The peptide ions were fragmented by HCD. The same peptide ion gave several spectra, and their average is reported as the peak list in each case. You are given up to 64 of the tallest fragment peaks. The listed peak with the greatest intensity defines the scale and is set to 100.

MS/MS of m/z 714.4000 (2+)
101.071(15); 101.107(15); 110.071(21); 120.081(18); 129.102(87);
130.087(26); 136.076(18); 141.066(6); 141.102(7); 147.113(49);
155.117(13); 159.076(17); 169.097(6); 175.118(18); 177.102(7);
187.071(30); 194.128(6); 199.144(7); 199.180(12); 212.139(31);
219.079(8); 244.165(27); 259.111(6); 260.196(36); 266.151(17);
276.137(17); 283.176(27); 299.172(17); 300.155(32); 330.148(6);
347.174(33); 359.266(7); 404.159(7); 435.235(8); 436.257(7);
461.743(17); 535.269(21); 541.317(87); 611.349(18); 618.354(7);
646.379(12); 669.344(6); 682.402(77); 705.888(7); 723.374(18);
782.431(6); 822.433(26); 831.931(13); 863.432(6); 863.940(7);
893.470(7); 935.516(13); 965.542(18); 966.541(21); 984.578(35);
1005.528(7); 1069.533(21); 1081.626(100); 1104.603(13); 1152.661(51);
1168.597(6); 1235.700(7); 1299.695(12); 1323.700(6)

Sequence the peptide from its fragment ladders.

The precursor at m/z 714.4000, charge 2+, has a neutral mass of 1426.785 Da.

y fragments, read from the C-terminus, starting with one water and one proton (19.018):
y1 147.113: +128.095 = K
y2 260.196: +113.083 = L/I
y3 359.266: +99.070 = V
y? 646.379: +287.113 = a gap that may be T + W (this step gives no order)
y? 984.578: +338.199 = a gap, left open
y? 1081.626: +97.048 = P
y? 1152.661: +71.035 = A
y? 1299.695: +147.034 = M(+15.99)
Remainder from the last y ion to MH+: 128.10 = K

The b ladder begins at 1.007 (a proton) and is read from the N-terminus:
b2 276.137: +275.130 = a gap that may be F + Q, or K + M(+15.99) (this step gives no order)
b3 347.174: +71.037 = A
b? 669.344: +322.170 = a gap, left open
b? 782.431: +113.087 = L/I
b? 1069.533: +287.102 = a gap, left open
b? 1168.597: +99.064 = V
Delta mass, final b ion to full peptide (MH+ minus water): 241.19 = a gap that may be K + L/I (this step gives no order)

The complement of y 984.578 lies 225.12 from b 669.344: a gap that may be P + Q (this step gives no order)

Result: KM[+15.9949]AP[225.12 Da]L[287.102 Da]VLK, incomplete where a mass is shown. Any L could be I.

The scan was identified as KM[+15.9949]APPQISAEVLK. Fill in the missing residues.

PQ accounts for the 225.12 gap (calc. 225.111).
SAE accounts for the 287.102 gap (calc. 287.112).
Peptide mass: 1426.785 Da (calculated).

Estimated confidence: very strong
Peak assignments: 147.113: y1; 260.196: y2; 359.266: y3; 646.379: y6; 984.578: y9; 1081.626: y10; 541.317: y10++; 1152.661: y11; 1299.695: y12; 276.137: b2; 347.174: b3; 669.344: b6; 782.431: b7; 435.235: b8++; 1069.533: b10; 535.269: b10++; 1168.597: b11; 129.102: y1-H2O; 130.087: y1-NH3; 1235.700: y12-CH4SO; 212.139: b2-CH4SO; 259.111: b2-NH3; 283.176: b3-CH4SO; 330.148: b3-NH3; 461.743: b9-H2O++; 1005.528: b10-CH4SO; 1104.603: b11-CH4SO; 101.107: a1; 682.402: p-CH4SO++; 705.888: p-NH3++; 141.066: SA-H2O internal; 141.102: AP-CO internal; 159.076: SA internal; 169.097: AP internal; 219.079: M[+15.9949]A internal; 266.151: APP internal; 300.155: AEV internal; 436.257: PPQI internal; 101.071: immonium Q